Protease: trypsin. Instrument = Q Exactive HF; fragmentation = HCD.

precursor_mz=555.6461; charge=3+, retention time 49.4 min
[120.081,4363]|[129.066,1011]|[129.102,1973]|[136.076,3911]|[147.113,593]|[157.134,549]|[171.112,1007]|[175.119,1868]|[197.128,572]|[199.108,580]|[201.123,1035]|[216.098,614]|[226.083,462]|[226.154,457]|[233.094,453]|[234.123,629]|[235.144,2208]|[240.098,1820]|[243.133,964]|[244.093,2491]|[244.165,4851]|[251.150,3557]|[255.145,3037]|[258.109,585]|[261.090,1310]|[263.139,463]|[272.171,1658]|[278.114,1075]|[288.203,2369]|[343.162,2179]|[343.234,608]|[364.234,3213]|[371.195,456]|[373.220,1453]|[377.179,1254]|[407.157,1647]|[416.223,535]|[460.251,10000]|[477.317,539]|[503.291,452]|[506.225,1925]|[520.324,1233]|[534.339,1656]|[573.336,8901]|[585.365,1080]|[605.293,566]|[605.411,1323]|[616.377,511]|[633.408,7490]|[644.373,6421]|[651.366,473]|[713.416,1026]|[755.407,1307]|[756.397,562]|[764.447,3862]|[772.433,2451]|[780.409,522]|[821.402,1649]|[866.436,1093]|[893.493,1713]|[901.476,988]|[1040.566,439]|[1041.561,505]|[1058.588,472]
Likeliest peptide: LHILGVMEQAISTPR
P(correct): 99%
Other contenders: none in contention
Modifications: none
Formula: C73H125N21O21S
Monoisotopic mass: 1663.9080 Da
Error: +5.1 ppm
Intensity explained: 58%
Bonds covered: 13 of 14
Fragment annotation: 460.251: y4, 573.336: y5, 633.408: b6, 644.373: y6, 764.447: b7, 251.150: b2, 364.234: b3, 255.145: y2-17, 772.433: y7, 175.119: y1, 240.098: internal EQ-18, 893.493: b8, 272.171: y2, 534.339: b5, 373.220: y3, 605.411: a6, 261.090: internal ME, 755.407: y7-17, 201.123: internal IS, 171.112: internal LG, 901.476: y8, 258.109: internal EQ, 199.108: internal TP, 477.317: b4, 233.094: internal ME-28